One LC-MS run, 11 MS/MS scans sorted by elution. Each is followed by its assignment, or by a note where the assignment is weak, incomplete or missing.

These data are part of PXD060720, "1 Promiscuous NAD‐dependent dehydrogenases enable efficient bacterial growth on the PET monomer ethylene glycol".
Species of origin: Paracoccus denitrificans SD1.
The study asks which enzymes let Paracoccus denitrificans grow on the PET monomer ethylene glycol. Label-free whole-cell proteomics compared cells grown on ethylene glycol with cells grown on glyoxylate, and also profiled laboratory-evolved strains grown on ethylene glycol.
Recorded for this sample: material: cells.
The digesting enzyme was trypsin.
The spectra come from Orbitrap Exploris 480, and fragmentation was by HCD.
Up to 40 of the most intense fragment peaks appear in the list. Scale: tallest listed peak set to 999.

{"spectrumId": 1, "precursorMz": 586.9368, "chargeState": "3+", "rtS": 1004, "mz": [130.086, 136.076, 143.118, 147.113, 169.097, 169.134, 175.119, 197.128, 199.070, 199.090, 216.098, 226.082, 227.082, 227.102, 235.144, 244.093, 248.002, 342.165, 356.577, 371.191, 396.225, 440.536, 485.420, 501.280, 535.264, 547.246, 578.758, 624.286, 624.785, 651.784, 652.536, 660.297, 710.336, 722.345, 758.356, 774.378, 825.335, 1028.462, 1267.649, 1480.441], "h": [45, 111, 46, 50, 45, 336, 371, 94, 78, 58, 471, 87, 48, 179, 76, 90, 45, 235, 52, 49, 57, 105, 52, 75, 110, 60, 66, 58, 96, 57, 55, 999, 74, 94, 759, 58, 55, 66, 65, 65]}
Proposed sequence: not identified

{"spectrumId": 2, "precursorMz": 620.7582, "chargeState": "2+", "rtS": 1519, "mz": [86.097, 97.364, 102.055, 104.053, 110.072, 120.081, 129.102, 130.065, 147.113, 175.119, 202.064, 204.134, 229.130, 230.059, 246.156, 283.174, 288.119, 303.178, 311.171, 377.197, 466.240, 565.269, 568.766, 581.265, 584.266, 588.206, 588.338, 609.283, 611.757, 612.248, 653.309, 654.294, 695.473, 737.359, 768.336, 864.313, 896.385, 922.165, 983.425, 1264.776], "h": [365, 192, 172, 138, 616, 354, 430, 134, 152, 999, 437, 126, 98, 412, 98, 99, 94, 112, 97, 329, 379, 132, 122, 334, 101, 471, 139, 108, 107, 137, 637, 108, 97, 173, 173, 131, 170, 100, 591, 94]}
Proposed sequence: unassigned

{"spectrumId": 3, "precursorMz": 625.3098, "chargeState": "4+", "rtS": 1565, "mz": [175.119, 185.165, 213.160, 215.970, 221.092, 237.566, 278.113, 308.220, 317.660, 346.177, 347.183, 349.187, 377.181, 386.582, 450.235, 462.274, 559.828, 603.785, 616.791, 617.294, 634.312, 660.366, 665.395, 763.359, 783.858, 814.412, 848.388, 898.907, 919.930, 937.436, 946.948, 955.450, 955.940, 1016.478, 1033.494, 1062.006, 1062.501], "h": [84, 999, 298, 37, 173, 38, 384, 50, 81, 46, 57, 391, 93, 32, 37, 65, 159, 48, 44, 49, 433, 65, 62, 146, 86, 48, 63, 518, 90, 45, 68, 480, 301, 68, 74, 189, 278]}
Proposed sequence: no reliable match

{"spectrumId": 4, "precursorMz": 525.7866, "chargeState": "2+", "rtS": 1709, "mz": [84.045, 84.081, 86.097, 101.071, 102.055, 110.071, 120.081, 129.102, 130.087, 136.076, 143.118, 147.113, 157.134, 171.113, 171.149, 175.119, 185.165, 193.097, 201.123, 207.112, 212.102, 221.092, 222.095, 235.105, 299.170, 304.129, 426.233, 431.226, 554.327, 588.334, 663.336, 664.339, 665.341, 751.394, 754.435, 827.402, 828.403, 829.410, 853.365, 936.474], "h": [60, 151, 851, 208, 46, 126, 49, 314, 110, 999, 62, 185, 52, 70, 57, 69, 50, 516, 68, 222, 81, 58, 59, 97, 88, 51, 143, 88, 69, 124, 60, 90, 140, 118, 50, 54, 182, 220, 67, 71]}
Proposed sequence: no reliable match

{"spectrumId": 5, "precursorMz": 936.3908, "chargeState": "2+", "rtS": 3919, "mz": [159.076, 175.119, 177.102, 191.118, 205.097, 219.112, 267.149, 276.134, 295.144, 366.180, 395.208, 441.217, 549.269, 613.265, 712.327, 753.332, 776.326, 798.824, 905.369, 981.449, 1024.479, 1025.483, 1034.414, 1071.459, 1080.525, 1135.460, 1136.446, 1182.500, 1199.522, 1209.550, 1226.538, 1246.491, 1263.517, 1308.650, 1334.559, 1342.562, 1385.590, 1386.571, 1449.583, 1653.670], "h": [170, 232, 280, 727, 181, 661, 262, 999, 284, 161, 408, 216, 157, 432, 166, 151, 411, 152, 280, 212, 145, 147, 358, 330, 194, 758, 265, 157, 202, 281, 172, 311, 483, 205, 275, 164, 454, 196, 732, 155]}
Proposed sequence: unknown

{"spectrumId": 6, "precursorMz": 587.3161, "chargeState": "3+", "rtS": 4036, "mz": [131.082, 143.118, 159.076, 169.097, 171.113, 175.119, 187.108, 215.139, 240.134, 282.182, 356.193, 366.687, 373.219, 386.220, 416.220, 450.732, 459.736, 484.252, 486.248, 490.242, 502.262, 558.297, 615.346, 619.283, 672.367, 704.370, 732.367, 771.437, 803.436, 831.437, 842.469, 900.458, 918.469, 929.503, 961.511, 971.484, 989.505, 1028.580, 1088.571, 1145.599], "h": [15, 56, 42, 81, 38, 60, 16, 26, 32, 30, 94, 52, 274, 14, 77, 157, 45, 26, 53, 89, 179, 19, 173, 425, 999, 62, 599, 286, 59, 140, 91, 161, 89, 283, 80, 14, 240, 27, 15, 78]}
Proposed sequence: no confident match

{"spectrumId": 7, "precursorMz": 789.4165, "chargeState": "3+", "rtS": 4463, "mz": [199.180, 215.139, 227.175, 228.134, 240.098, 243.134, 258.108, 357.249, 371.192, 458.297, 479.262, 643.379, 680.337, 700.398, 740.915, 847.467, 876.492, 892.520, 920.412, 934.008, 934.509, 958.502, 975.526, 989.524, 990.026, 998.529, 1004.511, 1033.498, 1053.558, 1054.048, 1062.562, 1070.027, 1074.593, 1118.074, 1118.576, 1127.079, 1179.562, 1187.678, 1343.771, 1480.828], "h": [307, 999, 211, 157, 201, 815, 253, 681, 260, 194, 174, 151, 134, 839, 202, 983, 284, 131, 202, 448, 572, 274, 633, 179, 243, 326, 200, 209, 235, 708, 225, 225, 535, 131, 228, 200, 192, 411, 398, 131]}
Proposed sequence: unknown

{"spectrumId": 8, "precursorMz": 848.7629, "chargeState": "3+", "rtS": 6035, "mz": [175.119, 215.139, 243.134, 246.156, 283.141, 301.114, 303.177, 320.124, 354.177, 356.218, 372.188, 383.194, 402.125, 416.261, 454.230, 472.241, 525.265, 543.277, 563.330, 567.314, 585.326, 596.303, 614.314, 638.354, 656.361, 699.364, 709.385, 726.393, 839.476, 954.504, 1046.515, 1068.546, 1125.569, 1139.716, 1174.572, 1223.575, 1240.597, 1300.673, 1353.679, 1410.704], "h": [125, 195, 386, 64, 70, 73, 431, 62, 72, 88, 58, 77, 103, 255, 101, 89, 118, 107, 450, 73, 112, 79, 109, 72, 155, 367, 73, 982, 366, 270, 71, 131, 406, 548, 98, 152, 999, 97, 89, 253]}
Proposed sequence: no reliable match

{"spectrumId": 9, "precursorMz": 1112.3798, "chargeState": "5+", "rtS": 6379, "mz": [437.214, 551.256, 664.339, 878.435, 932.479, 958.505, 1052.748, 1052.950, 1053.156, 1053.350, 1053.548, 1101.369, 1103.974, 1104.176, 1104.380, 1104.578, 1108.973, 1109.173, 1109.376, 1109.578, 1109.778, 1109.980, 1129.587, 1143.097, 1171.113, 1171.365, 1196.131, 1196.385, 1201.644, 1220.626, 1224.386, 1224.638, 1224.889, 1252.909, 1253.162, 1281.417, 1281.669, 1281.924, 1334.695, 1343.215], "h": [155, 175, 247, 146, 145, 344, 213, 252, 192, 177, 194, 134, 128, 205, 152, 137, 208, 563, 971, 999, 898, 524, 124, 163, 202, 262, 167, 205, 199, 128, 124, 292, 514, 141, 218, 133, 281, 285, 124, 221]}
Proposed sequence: unassigned

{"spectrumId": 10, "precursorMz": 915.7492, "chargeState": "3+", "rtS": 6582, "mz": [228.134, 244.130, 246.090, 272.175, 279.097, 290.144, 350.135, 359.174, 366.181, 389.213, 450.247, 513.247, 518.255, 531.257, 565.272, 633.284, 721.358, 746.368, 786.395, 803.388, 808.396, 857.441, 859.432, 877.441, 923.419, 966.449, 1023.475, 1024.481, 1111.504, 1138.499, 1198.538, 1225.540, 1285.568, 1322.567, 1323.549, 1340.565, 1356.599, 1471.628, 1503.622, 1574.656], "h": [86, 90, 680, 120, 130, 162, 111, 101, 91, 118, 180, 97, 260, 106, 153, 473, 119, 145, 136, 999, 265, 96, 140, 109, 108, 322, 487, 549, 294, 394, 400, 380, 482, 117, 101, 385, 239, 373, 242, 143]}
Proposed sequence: not identified

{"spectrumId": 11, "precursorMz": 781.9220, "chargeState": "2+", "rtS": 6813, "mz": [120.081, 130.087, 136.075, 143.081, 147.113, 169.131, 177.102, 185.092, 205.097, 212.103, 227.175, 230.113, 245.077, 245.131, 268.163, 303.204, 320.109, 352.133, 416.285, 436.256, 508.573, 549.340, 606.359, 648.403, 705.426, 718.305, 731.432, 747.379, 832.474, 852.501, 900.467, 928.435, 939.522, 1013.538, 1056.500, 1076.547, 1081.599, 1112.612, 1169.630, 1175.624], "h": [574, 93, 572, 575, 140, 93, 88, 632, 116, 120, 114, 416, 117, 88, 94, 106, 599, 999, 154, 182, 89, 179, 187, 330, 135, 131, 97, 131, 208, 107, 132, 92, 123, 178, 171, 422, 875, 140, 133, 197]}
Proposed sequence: unassigned